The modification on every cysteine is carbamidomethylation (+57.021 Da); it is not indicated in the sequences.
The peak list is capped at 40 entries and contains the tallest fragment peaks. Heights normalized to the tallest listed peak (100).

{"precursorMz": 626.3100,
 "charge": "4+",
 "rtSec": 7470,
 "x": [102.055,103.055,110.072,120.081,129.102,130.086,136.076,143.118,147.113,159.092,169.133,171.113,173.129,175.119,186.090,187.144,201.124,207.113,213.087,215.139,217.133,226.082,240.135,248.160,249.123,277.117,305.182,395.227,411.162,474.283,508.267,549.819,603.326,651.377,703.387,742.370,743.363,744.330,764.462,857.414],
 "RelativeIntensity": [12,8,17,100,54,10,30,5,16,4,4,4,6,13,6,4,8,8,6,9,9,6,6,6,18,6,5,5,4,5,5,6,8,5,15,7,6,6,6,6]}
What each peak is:
- 147.113: y_1+
- 248.160: y_2+
- 305.182: y_3+
- 651.377: y_6+
- 764.462: y_7+
- 277.117: b_2+
- 129.102: y_1-H2O+
- 130.086: y_1-NH3+
- 249.123: a_2+
- 102.055: immonium E
- 110.072: immonium H
- 120.081: immonium F
- 136.076: immonium Y
Best candidate: FETEKNN[Deamidated]GAGYFLEHLAFKGTK
Reliability: medium
Runners-up: FETEKN[Deamidated]NGAGYFLEHLAFKGTK (very low)
The fragments leave the site open.
From protein: Cytochrome b-c1 complex subunit 1, mitochondrial (UQCRC1, P31930)
Residues: 81-102
Organism: Homo sapiens
Measured neutral mass: 2501.211 Da

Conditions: Origin (species): Homo sapiens. The sample: strain: ZR-75-1; material: cultured breast cancer cells; health: breast carcinoma cell line; method: label-free LC-MS/MS, Q Exactive. Digestion protease: trypsin. Fragmentation used: HCD.